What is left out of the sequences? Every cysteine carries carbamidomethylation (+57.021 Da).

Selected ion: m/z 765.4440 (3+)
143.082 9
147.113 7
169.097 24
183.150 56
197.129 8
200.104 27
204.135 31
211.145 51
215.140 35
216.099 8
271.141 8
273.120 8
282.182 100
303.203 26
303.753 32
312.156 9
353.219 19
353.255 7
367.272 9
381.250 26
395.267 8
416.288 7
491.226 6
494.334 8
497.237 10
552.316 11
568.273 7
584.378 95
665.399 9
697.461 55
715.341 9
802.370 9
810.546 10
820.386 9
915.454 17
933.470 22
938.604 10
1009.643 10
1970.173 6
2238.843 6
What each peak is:
mz,ion
147.113,y1
204.135,y2
303.203,y3
416.288,y4
584.378,y6
697.461,y7
810.546,y8
938.604,y9
1009.643,y10
820.386,b8
933.470,b9
312.156,b3-H2O
497.237,b5-H2O
568.273,b6-H2O
715.341,b7-H2O
802.370,b8-H2O
915.454,b9-H2O
215.140,a2
143.082,int(AA)
169.097,int(PA)
183.150,int(IP-CO)
200.104,int(AQ)
211.145,int(IP)
216.099,int(SQ)
271.141,int(AAQ)
273.120,int(SQG)
282.182,int(PIA)
353.219,int(PIAA)
381.250,int(PALV)
395.267,int(IPIA)
552.316,int(PIAAAQ)
Candidate peptides:
- EISQGAFSIPIAAAQILPALVGK (99%)
Calculated monoisotopic mass: 2293.3046 Da; Matched intensity: 89%; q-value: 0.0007; Protein: Transcobalamin 1 (TCN1, A0A9L0T6I6); Location: 279-301; Taxon: Equus caballus; Stretches of unproven order: E1-S8, P10-A13, P18-A19

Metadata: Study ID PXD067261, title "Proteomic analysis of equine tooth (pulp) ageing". Species: Equus caballus. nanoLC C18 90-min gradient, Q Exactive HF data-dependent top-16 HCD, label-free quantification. Sample details: material: dental pulp of cheek tooth; extract: guanidine hydrochloride extract. Digestion was done with trypsin. The experiment used Q Exactive HF as its mass spectrometer.